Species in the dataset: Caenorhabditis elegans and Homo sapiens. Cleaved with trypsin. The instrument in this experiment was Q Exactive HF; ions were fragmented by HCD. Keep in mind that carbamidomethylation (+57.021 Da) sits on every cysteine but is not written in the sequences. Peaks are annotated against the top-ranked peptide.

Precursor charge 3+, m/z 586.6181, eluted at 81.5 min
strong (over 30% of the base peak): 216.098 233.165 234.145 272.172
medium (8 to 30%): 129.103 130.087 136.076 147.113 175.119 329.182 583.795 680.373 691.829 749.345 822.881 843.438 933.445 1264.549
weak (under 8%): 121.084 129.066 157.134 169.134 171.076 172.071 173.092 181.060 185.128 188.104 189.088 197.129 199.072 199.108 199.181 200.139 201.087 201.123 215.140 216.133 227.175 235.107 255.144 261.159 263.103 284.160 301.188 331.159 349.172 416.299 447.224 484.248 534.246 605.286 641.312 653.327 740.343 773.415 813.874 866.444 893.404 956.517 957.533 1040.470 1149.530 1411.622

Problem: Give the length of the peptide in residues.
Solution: The peptide has 15 residues.

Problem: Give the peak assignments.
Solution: 147.113 (y1), 234.145 (y2), 349.172 (y3), 534.246 (y5), 605.286 (y6), 583.795 (y10^2), 691.829 (y12^2), 749.345 (y13^2), 822.881 (y14^2), 261.159 (b2), 641.312 (b11^2), 129.103 (y1-H2O), 130.087 (y1-NH3), 216.133 (y2-H2O), 331.159 (y3-H2O), 740.343 (y13-H2O^2), 813.874 (y14-H2O^2), 843.438 (b7-H2O), 233.165 (a2), 136.076 (imm. Y)

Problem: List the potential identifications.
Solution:
  IFDTDIRYEAGQDSK | 99%

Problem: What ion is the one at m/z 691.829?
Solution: m/z 691.829 is assigned as y12^2, that is, the last 12 residues (TDIRYEAGQDSK), charge 2+.